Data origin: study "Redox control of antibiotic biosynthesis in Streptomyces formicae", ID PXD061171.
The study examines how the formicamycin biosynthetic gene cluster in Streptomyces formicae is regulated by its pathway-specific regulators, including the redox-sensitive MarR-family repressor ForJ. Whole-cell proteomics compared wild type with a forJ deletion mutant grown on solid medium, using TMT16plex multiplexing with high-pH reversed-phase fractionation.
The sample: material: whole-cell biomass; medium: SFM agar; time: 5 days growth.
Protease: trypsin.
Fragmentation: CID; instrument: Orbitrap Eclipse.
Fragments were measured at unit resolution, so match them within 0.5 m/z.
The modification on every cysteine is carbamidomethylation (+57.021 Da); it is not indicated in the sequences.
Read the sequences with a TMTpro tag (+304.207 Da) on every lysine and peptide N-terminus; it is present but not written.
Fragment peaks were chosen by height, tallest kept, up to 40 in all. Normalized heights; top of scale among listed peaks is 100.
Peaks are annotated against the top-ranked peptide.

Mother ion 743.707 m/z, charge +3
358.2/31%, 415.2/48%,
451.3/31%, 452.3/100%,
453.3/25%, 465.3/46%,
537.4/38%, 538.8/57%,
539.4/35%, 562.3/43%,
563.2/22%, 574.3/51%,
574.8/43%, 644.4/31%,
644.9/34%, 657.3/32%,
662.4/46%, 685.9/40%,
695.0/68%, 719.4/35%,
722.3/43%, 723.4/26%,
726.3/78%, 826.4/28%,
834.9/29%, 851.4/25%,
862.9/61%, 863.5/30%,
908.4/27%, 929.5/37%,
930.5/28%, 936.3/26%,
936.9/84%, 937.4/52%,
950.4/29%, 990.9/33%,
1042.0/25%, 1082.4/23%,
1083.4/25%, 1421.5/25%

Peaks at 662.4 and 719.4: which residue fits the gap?
That is a gap of 57.0, so it matches glycine (G) (residue mass 57.0).

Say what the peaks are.
| m/z | ion |
|---|---|
| 358.2 | y3 |
| 415.2 | y4 |
| 562.3 | y5 |
| 722.3 | y6 |
| 851.4 | y7 |
| 1082.4 | y9 |
| 452.3 | b1 |
| 662.4 | b3 |
| 719.4 | b4 |
| 929.5 | b6 |
| 574.3 | b8(2+) |
| 834.9 | b12(2+) |
| 908.4 | b13(2+) |
| 936.9 | b14(2+) |
| 1042.0 | b16(2+) |
| 644.4 | b3-H2O |
| 453.3 | b1 M+1 |
| 723.4 | y6 M+1 |
| 930.5 | b6 M+1 |

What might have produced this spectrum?
FPLGPIFACAECFGPLE (confidence 99%)